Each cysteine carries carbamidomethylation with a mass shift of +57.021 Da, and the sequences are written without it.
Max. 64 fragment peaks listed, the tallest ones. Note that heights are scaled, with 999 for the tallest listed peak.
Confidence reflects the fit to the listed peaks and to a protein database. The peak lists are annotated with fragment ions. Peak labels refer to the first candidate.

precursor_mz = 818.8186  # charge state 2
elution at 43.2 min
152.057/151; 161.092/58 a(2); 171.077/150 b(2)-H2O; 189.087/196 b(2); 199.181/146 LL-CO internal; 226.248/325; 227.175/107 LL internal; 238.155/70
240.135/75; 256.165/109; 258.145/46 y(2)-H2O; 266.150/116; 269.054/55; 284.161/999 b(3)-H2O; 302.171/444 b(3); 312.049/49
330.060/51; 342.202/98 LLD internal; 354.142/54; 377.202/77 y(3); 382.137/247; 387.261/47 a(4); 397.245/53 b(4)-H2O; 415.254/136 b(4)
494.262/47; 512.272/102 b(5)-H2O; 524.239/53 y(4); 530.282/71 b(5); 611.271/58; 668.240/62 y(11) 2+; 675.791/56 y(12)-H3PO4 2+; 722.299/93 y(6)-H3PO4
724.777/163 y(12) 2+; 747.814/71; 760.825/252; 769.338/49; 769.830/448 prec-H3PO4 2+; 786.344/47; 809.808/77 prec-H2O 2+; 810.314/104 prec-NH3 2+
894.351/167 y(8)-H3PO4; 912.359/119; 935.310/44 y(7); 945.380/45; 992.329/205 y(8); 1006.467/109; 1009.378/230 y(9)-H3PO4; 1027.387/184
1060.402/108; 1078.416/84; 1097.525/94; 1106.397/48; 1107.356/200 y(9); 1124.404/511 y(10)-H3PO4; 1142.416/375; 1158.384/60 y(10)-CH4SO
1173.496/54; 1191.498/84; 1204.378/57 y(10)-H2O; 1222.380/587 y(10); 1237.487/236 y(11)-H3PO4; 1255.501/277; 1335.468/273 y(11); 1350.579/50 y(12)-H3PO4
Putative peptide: STLLDDGDES(ph)M(ox)TEK 0.99
Chemical formula: C61H102N15O33PS; Matched intensity: 65%; Cleavages seen: 8 of 13; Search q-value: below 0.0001; Residues whose order the peaks leave open: S1-T2, D8-S10, T12-K14

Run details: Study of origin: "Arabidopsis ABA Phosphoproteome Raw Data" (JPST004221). Sample source (organism): Arabidopsis thaliana. Recorded for this sample: strain: Col-0; genotype: wild type; material: root; treatment: abscisic acid (ABA); dose: 50 µM; time: 0 min; extract: phosphopeptide enrichment (HAMMOC). The protein sample was treated with trypsin for digestion. Spectra were recorded on Q Exactive using HCD fragmentation.